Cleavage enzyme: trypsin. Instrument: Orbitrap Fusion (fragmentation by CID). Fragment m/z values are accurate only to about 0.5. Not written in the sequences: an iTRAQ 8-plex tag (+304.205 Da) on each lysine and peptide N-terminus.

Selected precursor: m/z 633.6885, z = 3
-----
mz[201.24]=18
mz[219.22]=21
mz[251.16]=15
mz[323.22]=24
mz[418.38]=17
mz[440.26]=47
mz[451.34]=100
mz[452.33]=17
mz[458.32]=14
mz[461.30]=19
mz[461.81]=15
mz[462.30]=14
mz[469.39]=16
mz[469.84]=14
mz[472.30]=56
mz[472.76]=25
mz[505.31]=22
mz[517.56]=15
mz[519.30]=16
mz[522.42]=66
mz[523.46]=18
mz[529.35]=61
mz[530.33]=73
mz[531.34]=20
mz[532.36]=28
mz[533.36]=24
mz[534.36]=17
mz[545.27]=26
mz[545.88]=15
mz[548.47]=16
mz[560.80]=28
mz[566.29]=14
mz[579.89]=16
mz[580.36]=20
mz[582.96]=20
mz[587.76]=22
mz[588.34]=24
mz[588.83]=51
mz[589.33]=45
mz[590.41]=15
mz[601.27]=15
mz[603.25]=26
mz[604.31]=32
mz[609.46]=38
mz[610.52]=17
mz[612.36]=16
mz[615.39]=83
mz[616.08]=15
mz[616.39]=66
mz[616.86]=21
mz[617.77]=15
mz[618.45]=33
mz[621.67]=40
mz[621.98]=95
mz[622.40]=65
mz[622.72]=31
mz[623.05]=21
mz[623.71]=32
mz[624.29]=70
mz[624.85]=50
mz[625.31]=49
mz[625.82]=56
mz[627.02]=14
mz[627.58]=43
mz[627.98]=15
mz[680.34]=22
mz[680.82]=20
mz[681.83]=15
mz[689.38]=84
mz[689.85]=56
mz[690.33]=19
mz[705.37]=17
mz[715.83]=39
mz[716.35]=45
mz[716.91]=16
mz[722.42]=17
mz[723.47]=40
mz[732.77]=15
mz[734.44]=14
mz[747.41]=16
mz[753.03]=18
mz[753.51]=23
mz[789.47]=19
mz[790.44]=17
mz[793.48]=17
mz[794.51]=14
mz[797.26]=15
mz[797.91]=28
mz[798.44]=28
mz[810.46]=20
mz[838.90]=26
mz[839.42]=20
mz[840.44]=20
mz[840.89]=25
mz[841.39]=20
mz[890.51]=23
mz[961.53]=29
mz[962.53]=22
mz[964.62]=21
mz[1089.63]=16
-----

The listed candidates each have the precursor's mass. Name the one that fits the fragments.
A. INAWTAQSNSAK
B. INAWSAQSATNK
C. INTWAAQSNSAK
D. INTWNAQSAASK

Answer: A

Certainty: 99%
Annotated peaks: 418.38 is b1; 451.34 is y1; 452.33 is y1 iso1; 469.84 is y6(2+); 472.30 is b6-18(2+); 505.31 is y7(2+) or y2-17; 522.42 is y2; 523.46 is y2 iso1; 532.36 is b2; 545.27 is b7(2+); 588.83 is b8(2+); 609.46 is y3; 610.52 is y3 iso1; 627.98 is p-18(3+); 689.38 is b10(2+); 723.47 is y4; 789.47 is b4; 793.48 is y5-17; 810.46 is y5; 890.51 is b5; 961.53 is b6; 962.53 is b6 iso1; 1089.63 is b7